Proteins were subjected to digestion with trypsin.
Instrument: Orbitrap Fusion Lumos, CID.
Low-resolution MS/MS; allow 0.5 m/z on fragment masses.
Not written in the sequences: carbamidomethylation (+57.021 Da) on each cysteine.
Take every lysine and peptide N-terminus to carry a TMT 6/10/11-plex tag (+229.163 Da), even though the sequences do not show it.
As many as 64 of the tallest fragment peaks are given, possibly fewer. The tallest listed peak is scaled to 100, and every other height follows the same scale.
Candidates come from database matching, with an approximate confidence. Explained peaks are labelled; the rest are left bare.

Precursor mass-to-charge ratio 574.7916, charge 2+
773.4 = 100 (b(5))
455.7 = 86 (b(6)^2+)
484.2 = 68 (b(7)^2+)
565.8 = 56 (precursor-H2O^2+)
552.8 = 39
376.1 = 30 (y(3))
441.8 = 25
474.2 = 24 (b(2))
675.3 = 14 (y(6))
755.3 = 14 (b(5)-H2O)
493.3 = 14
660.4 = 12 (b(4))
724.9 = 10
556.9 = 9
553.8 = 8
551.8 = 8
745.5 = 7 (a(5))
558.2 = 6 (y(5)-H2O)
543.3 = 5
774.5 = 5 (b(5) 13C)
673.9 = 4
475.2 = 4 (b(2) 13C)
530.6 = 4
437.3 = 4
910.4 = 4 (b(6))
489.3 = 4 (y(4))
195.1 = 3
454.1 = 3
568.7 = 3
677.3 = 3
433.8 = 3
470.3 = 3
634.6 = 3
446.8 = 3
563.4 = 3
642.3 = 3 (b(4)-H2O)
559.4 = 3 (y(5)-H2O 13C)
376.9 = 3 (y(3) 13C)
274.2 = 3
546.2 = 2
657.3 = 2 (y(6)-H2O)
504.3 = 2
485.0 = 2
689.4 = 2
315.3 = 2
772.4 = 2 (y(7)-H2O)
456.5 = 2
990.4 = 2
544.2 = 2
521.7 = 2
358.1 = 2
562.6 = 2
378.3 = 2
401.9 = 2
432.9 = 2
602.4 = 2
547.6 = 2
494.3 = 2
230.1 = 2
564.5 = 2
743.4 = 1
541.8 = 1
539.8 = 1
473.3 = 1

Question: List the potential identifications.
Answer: EDVSLHGY - very high

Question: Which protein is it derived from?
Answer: Twinfilin-1 (Twf1, Q5RJR2), residues 127 to 134.

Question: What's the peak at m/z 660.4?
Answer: The signal at m/z 660.4 is annotated b(4): the first 4 residues (EDVS), charge 1+.

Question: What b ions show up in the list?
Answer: b2, b4, b5, b6 and b7.